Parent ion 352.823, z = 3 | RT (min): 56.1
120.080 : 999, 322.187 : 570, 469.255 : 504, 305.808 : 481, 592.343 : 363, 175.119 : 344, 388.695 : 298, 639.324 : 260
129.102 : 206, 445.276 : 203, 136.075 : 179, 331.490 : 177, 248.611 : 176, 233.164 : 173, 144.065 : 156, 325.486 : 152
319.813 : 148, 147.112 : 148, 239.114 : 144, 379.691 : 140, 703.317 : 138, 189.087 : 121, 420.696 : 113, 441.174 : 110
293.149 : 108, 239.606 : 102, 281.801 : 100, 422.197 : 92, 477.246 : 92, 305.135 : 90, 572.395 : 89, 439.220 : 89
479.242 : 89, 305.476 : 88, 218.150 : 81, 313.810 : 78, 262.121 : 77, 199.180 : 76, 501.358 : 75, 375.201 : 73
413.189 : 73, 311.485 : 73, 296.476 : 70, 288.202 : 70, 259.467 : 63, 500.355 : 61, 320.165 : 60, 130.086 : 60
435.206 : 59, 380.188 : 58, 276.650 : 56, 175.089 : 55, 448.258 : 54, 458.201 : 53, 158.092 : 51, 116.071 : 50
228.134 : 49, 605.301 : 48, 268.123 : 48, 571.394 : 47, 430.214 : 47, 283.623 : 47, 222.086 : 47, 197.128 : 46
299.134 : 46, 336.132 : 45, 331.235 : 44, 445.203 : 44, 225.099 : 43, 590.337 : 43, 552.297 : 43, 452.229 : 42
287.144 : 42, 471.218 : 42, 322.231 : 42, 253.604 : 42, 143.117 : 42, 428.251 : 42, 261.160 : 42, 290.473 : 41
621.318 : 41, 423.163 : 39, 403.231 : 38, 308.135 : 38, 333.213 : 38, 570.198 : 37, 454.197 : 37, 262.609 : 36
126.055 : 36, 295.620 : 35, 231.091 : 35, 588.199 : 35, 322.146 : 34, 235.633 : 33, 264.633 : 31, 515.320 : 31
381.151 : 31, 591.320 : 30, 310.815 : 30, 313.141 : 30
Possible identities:
  DTHSM[+15.9949]FFR 0.99
PTMs: oxidation on M5 | Chemical formula: C46H65N13O14S | Calculated mass: 1055.4495 Da | Share of listed intensity explained: 39% | Cleavages seen: 7 of 7 | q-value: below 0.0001 | From protein: Dolichyl-diphosphooligosaccharide--protein glycosyltransferase 48 kDa subunit (Ddost, G3H9T1) | Protein positions: 43-50 | Observed mass: 1055.447 Da
Annotated peaks: y1+ (175.119); y2+ (322.187); y3+ (469.255); y5+ (703.317); y6++ (420.696); y7++ (471.218); b4+ (441.174); b5+ (588.199); y1-NH3+ (158.092); y3-NH3+ (452.229); y5-CH4SO+ (639.324); y6-CH4SO++ (388.695); y7-CH4SO++ (439.220); b3-H2O+ (336.132); b4-H2O+ (423.163); b5-H2O+ (570.198); a2+ (189.087); precursor-CH4SO+++ (331.490); Imm-F (120.080)

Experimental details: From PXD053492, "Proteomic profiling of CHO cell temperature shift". Derived from Cricetulus griseus. The sample: strain: CHO-K1 (monoclonal antibody producing); material: cells; medium: SFM-II; treatment: temperature shift to 31 °C. Digestion was done with trypsin. Data were collected with HCD fragmentation on Orbitrap Eclipse.